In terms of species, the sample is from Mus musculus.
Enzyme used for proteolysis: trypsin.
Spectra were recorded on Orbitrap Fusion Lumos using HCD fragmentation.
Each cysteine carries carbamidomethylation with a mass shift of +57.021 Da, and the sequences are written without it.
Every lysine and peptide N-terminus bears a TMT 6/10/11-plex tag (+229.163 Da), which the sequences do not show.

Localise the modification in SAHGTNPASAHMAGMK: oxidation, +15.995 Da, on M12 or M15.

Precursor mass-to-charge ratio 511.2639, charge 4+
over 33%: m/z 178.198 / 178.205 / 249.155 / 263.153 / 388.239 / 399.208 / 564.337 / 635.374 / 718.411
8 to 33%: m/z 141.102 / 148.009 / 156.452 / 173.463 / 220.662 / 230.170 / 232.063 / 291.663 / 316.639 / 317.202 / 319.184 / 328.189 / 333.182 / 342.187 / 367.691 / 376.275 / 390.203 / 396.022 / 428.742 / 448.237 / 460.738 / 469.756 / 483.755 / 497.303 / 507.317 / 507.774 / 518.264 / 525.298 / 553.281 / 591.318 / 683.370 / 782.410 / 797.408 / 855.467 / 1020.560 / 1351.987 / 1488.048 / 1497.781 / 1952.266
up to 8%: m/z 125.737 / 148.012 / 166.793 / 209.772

Modification at M12 explains y2 at 507.317, y3 at 564.337 and y4 at 635.374; modification at M15 does not. Modification site M12, peptide SAHGTNPASAHM[Oxidation]AGMK.

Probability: 99%
Peak assignments:
376.275	y1
507.317	y2
564.337	y3
635.374	y4
782.410	y5
317.202	b1
388.239	b2
525.298	b3
263.153	b3 2+
291.663	b4 2+
683.370	b5
342.187	b5 2+
797.408	b6
399.208	b6 2+
718.411	y5-CH4SO
855.467	y6-CH4SO
333.182	b5-H2O 2+
390.203	b6-H2O 2+
553.281	b10-H2O 2+
497.303	a3
230.170	cleaved tag